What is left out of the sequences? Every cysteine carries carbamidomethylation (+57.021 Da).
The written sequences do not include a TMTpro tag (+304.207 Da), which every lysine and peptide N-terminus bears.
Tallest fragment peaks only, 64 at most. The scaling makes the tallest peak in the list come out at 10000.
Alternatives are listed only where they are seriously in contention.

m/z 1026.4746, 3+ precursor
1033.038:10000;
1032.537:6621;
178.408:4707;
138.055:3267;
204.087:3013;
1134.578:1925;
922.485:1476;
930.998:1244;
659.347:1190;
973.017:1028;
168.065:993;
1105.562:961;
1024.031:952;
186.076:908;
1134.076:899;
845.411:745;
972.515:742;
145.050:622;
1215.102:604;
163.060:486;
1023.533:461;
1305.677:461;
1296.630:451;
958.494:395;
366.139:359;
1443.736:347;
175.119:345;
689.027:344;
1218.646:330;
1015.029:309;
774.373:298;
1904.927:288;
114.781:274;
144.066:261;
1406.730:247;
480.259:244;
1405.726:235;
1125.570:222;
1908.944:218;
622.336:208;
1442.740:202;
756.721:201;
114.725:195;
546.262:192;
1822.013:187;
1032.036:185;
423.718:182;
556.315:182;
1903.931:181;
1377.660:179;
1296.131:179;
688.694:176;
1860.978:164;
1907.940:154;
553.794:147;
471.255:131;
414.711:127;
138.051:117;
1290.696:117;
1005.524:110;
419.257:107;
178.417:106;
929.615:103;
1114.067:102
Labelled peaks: y1 +R = 175.119; y4 +NQE = 546.262; y5 +I = 659.347; y6 +D = 774.373; y7 +A = 845.411; y8 +L = 958.494; y9 +F = 1105.562; y10 +I = 1218.646; y11 +S = 1305.677; y12 +H = 1442.740; b1 +N = 419.257; b2 +H = 556.315; HexNAc fragment oxonium = 138.055; HexNAc fragment oxonium = 144.066; HexNAc-2H2O oxonium = 168.065; HexNAc-H2O oxonium = 186.076; HexNAc oxonium = 204.087; HexHexNAc oxonium = 366.139; Y1^3 = 688.694; Y0^2 = 930.998; Y1^2 = 1032.537; Y2^2 = 1134.076; Y3^2 = 1215.102; Y4^2 = 1296.131; Y0 = 1860.978; Y1^3 13C = 689.027; Y1^2 13C = 1033.038; Y2^2 13C = 1134.578; Y4^2 13C = 1296.630; y12 13C = 1443.736
Best hit: NHSIFLADINQER plus an N-glycan near 1216 Da; its composition is open (90%)

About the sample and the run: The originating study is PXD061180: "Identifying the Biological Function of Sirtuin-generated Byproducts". The sample comes from Homo sapiens. The sample: strain: HCT116; material: cell lysate; extract: soluble fraction after 48-58 °C heat gradient; multiplexed treatments: water control, O-acetyl-ADP-ribose, ADP-ribose, nicotinamide, NAD, AMP (1 mM each). Digestion enzyme: trypsin. Acquisition: HCD on Orbitrap Fusion Lumos.